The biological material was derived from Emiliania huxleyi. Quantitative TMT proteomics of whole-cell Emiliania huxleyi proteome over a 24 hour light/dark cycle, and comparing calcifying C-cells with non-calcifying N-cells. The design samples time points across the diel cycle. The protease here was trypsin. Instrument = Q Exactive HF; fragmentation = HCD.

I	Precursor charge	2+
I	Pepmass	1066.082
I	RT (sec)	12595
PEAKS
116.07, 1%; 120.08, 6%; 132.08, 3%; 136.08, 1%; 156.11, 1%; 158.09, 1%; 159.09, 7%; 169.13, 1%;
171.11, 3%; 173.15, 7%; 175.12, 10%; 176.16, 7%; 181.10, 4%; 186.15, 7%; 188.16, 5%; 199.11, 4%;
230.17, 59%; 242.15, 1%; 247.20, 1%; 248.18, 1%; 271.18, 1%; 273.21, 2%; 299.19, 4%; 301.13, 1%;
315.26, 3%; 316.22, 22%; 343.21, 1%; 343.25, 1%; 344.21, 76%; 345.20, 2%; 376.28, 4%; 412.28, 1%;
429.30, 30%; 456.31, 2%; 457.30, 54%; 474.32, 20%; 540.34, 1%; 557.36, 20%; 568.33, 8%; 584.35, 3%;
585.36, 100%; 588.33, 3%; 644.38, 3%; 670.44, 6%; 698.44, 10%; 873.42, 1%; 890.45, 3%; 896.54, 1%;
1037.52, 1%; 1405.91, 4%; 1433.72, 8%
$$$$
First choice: (+229.16)-NLQIPTPTFGGSTGGWLR
How sure: very strong, 99%
Mods: a TMT 6/10/11-plex tag on the N-terminus
Chemical formula: C94[13C]4H152N25[15N]O27
Calculated mass: 2130.1425 Da
Matched intensity: 83%
Cleavages seen: 9 of 17
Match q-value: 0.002
Protein: Photosystem I reaction center subunit II (psaD, Q4G369)
Observed mass: 2130.149 Da
Termini: one end was not made by the enzyme
Identified fragments: b3 (585.36); b1 (344.21); whole tag (230.17); b2 (457.30); a2 (429.30); a1 (316.22); a3 (557.36); y1 (175.12); b4 (698.44); b3-17 (568.33); y14 (1433.72); imm. W (159.09); imm. F (120.08); a4 (670.44); internal PT (199.11); internal PT-18 (181.10); y9 (890.45); internal PT-28 (171.11); y5 (588.33); y1-17 (158.09); internal LQ (242.15); y10 (1037.52); internal GGW (301.13); b6 (896.54); y9-17 (873.42); y2-17 (271.18)